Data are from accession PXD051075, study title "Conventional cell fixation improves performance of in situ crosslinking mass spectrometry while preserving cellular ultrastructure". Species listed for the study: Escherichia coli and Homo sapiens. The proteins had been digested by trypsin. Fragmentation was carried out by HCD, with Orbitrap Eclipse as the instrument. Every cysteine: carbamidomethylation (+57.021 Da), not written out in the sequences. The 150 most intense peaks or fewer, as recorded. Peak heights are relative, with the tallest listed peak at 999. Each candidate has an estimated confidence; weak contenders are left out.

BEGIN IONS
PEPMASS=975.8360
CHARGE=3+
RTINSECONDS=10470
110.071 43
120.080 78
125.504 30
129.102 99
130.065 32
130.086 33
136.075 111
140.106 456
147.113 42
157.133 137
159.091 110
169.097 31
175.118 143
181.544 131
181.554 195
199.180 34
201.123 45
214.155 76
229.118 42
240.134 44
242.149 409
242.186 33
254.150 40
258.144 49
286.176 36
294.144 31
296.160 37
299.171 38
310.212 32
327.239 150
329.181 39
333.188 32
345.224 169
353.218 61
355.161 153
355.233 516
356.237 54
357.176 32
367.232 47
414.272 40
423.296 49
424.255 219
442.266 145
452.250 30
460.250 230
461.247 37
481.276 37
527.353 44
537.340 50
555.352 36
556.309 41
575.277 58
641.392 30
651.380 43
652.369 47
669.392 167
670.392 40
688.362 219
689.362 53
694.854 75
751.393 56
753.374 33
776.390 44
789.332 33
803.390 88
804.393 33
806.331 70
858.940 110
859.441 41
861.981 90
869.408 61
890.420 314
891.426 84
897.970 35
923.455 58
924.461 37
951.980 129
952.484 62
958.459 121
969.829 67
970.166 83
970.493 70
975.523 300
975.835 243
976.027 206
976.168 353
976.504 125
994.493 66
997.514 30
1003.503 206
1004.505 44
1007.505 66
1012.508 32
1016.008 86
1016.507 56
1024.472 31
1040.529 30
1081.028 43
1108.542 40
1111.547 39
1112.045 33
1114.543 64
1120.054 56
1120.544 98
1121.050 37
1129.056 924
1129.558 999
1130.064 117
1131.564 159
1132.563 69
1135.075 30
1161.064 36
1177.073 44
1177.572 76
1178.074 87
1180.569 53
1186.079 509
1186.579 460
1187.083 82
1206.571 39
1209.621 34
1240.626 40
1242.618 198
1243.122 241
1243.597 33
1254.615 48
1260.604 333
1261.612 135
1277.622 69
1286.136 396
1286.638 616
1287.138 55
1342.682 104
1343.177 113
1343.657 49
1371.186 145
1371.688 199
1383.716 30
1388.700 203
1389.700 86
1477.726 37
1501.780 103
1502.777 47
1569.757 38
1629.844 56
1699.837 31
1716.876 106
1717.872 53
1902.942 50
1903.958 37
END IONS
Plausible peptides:
  K(+56.03)GISLNPEQWSQLKEQISDIDDAVR: probable, 90%
Theoretical neutral mass: 2924.4880 Da
Error: -0.6 ppm
Cleavages seen: 22 of 24
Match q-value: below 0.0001
Protein match: Activated RNA polymerase II transcriptional coactivator p15 (SUB1, P53999)
Organism: Homo sapiens
Order not shown by the fragments: P7-E8, A23-V24
Fragment matches:
y_19 2+ isotope	1129.558
y_19 2+	1129.056
y_22 2+ isotope	1286.638
b_3	355.233
y_20 2+	1186.079
y_20 2+ isotope	1186.579
b_2	242.149
y_22 2+	1286.136
precursor 3+ isotope	976.168
y_11	1260.604
y_8	890.420
precursor 3+	975.835
y_21 2+ isotope	1243.122
y_4	460.250
b_4-H2O	424.255
y_6	688.362
y_9	1003.503
y_12	1388.700
y_24 2+ isotope	1371.688
y_21 2+	1242.618
y_3	345.224
b_6	669.392
y_10	1131.564
int(PEQ)	355.161
a_3	327.239
b_4	442.266
y_24 2+	1371.186
y_1	175.118
a_1	157.133
y_11 isotope	1261.612
y_16 2+	951.980
precursor 3+ 2nd isotope	976.504
y_19 2+ 2nd isotope	1130.064
y_23 2+ isotope	1343.177
imm(W)	159.091
y_15 2+	858.940
y_15	1716.876
y_23 2+	1342.682
y_13	1501.780
y_19-NH3 2+	1120.544
y_7	803.390
y_20-NH3 2+ isotope	1178.074
y_17 2+	1016.008
y_12 isotope	1389.700
y_8 isotope	891.426
precursor-H2O 3+ isotope	970.166
y_20 2+ 2nd isotope	1187.083
y_20-NH3 2+	1177.572
a_2	214.155
y_12 2+	694.854
precursor-H2O 3+ 2nd isotope	970.493
y_22-NH3 2+	1277.622
y_10 isotope	1132.563
precursor-H2O 3+	969.829
y_17-NH3 2+	1007.505
y_10-NH3	1114.543
y_16 2+ isotope	952.484
y_5	575.277
y_13 2+	751.393
y_14	1629.844
y_19-H2O 2+	1120.054
y_17 2+ isotope	1016.507
y_22 2+ 2nd isotope	1287.138
b_3 isotope	356.237
y_15 isotope	1717.872
y_6 isotope	689.362
y_16	1902.942
b_5-H2O	537.340
int(KE)	258.144
b_6-NH3	652.369
y_13 isotope	1502.777
int(IS)	201.123
int(KE-H2O)	240.134
y_20-H2O 2+	1177.073
y_9 isotope	1004.505
a_5	527.353
b_6-H2O	651.380
int(DI)	229.118
y_15 2+ isotope	859.441
a_4	414.272
b_6 isotope	670.392
int(SQL)	329.181
y_16 isotope	1903.958
y_19-NH3 2+ isotope	1121.050
b_5	555.352
b_15 2+	897.970
b_10	1209.621
int(LK)	242.186
y_7 isotope	804.393
y_15-NH3	1699.837